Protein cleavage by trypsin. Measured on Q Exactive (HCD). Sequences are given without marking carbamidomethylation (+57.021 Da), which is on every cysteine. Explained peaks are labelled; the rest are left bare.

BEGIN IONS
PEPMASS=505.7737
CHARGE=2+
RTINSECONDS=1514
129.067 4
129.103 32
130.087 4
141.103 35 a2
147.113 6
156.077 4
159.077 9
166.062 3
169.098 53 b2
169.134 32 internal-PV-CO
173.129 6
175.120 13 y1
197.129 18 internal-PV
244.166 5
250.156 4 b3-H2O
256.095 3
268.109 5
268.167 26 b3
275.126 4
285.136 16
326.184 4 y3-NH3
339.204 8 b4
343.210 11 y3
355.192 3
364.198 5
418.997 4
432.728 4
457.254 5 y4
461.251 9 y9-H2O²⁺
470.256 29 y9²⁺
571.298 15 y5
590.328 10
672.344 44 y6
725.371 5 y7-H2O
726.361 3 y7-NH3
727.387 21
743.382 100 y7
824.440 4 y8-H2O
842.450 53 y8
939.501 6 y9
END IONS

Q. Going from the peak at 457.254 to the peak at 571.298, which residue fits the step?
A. The separation is 114.044, consistent with asparagine (N) at residue mass 114.043.

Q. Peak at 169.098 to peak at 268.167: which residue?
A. Delta = 99.069; match: valine (V) (residue mass 99.068).

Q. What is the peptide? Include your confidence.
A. APVATNNPAR (99%)

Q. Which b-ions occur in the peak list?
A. b2, b3 and b4.